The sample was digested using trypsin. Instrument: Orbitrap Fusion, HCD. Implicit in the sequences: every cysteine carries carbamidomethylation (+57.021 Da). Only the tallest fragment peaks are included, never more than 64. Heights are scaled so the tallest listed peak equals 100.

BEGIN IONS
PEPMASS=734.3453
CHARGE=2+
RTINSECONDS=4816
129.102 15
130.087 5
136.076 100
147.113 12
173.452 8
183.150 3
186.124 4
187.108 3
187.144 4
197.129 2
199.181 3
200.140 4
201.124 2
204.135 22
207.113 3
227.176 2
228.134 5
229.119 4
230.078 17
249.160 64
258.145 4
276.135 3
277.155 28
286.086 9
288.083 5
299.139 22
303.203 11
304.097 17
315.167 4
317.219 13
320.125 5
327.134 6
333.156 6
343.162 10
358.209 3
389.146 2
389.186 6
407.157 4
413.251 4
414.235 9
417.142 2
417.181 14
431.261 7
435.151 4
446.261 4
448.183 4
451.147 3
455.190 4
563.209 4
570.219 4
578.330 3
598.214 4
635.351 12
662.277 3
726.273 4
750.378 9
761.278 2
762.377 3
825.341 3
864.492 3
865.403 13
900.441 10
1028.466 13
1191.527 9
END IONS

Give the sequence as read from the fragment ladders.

The precursor ion at m/z 734.3453 carries charge 2+, so its neutral mass is 1466.676 Da.

Start at 19.018 (water plus a proton) and follow the y series from the C-terminus:
y1 147.113: +128.095 = K
y2 204.135: +57.022 = G
y3 303.203: +99.068 = V
y4 431.261: +128.058 = Q
y5 578.330: +147.069 = F
y6 635.351: +57.021 = G
y7 750.378: +115.027 = D
y8 865.403: +115.025 = D
y9 1028.466: +163.063 = Y
y10 1191.527: +163.061 = Y
Delta mass, final y ion to intact peptide (MH+): 276.16 = a gap (could be L/I + Y, in either order)

That gives <276.16>YYDDGFQVGK; these steps do not settle the rest.

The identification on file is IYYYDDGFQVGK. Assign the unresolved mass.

The gap of 276.16 is IY, calculated 276.147.
Its calculated mass is 1466.672 Da, and the precursor gives 1466.676.

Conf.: 99%
Peak assignments:
- imm(Y), 136.076
- a2, 249.160
- b2, 277.155
- y2, 204.135
- internal-YY-CO, 299.139
- y1-H2O, 129.102
- y8, 865.403
- y9, 1028.466
- y6, 635.351
- y1, 147.113
- y3, 303.203
- y10, 1191.527
- y7, 750.378
- y4-NH3, 414.235
- y4, 431.261
- internal-GFQ, 333.156
- internal-YY, 327.134
- y1-NH3, 130.087
- internal-QV, 228.134
- internal-DDG, 288.083
- internal-DGF, 320.125
- internal-DDGF, 435.151
- internal-QV-CO, 200.140
- y4-H2O, 413.251
- y2-H2O, 186.124
- internal-DGFQ, 448.183
- internal-FQ, 276.135
- y2-NH3, 187.108
- y5, 578.330
- internal-YDDG, 451.147